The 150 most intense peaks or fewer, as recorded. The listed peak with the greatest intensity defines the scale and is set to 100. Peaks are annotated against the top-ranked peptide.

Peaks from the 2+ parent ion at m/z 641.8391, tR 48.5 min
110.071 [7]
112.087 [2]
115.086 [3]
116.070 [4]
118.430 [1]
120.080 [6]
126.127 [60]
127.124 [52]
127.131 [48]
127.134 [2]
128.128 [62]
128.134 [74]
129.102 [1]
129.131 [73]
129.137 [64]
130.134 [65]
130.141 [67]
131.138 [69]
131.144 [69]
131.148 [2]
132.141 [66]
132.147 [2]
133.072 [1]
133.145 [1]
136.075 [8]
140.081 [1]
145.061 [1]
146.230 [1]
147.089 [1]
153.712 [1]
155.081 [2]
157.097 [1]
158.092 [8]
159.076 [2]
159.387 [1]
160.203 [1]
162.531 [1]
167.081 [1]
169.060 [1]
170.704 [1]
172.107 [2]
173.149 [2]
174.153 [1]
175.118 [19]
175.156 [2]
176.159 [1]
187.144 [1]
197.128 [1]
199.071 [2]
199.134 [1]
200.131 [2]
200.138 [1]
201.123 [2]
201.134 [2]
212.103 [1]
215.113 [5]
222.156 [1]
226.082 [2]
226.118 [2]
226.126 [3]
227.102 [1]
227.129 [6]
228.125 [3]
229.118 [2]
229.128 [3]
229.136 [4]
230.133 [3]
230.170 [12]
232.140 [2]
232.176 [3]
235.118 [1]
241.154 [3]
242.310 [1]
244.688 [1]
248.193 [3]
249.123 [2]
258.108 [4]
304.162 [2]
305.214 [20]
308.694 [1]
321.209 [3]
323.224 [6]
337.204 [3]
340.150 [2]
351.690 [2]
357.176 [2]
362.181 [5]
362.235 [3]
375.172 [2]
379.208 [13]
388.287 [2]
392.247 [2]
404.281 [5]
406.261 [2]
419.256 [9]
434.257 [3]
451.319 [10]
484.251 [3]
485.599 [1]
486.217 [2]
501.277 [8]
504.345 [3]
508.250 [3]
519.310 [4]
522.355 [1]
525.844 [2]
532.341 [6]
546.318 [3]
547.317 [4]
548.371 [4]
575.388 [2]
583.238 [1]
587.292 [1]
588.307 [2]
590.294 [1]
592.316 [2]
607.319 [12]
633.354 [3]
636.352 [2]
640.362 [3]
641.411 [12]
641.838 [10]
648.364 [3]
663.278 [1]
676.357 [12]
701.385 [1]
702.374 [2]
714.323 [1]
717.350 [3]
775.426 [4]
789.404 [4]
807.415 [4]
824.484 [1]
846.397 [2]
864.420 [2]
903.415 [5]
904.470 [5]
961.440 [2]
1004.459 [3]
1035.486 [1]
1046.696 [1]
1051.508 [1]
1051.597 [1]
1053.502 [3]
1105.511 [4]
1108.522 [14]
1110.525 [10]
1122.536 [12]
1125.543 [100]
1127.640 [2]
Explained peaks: 128.134 is reporter; 129.131 is reporter; 131.138 is reporter; 131.144 is reporter; 130.141 is reporter; 132.141 is reporter; 130.134 is reporter; 129.137 is reporter; 128.128 is reporter; 126.127 is reporter; 127.124 is reporter; 127.131 is reporter; 305.214 is tag ion; 175.118 is y1; 379.208 is y3; 607.319 is y5; 676.357 is b3; 641.838 is parent(2+); 419.256 is b1; 158.092 is y1-NH3; 120.080 is imm F; 215.113 is y2-NH3; 904.470 is b5; 362.181 is y3-NH3; 547.317 is b2; 775.426 is b4; 508.250 is y4; 648.364 is a3; 232.140 is y2; 357.176 is int(QEV); 864.420 is y7; 127.134 is reporter; 304.162 is y5(2+); 132.147 is reporter; 112.087 is imm R-NH3; 131.148 is reporter; 486.217 is int(QEVE); 590.294 is y5-NH3; 133.145 is reporter
Possible identities:
* (+304.21)-NQEVEFGR, probability 99%
Mods: a TMTpro tag on the N-terminus | Calculated monoisotopic mass: 1281.6638 Da | Error: -0.1 ppm | Explained intensity: 69% | Bond coverage: 7 of 7 | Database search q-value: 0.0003 | From protein: Iron-responsive element-binding protein 2 (Ireb2, Q811J3) | Organism: Mus musculus | Precursor neutral mass: 1281.664 Da
Likely also present: (+304.21)-VDNSSLTGESEPQTR, 3+, precursor 641.99. Ions: 501.277 is y4; 519.310 is b2; 633.354 is b3; 717.350 is y6; 807.415 is b5; 846.397 is y7; 903.415 is y8; 1004.459 is y9

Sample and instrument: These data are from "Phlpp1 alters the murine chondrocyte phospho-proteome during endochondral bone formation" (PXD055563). The biological source of the sample is Mus musculus. Conditions of this sample: material: chondrocytes; extract: total protein (unenriched); fraction: 02. Peptides were generated by digestion with trypsin. Recorded on Orbitrap Fusion Lumos.